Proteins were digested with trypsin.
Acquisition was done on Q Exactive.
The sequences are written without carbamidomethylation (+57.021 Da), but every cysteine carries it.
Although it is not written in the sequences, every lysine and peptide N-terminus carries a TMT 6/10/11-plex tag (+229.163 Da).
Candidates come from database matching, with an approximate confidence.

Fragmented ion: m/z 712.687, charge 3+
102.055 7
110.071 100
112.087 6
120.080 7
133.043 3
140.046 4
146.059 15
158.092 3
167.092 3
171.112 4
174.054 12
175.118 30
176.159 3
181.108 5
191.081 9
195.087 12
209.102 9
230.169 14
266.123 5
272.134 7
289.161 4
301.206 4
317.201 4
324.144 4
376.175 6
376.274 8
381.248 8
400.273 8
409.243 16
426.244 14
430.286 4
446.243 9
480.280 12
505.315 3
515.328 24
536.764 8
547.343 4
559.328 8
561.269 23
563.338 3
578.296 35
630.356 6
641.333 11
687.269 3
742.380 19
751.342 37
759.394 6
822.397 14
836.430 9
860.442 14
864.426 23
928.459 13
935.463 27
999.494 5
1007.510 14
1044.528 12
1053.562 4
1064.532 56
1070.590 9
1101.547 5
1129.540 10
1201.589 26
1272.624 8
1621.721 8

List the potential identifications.
SEDW(+3.99)IAHGFTEDLINR
Confidence: fairly high, 90%

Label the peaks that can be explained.
175.118 -> y1 | 289.161 -> y2 | 515.328 -> y4 | 630.356 -> y5 | 759.394 -> y6 | 860.442 -> y7 | 1007.510 -> y8 | 1064.532 -> y9 | 1201.589 -> y10 | 1272.624 -> y11 | 317.201 -> b1 | 446.243 -> b2 | 561.269 -> b3 | 751.342 -> b4 | 864.426 -> b5 | 935.463 -> b6 | 536.764 -> b7²⁺ | 1129.540 -> b8 | 1621.721 -> b12 | 158.092 -> y1-NH3 | 272.134 -> y2-NH3 | 836.430 -> a5 | 1101.547 -> a8 | 167.092 -> HG-CO internal | 181.108 -> AH-CO internal | 195.087 -> HG internal | 209.102 -> AH internal | 266.123 -> AHG internal | 102.055 -> E immonium | 110.071 -> H immonium | 112.087 -> R-NH3 immonium | 120.080 -> F immonium | 230.169 -> intact tag

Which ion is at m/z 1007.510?
The ion y8 gives the peak at m/z 1007.510; it corresponds to the last 8 residues (FTEDLINR), charge 1+.

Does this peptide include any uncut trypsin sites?
Zero missed sites.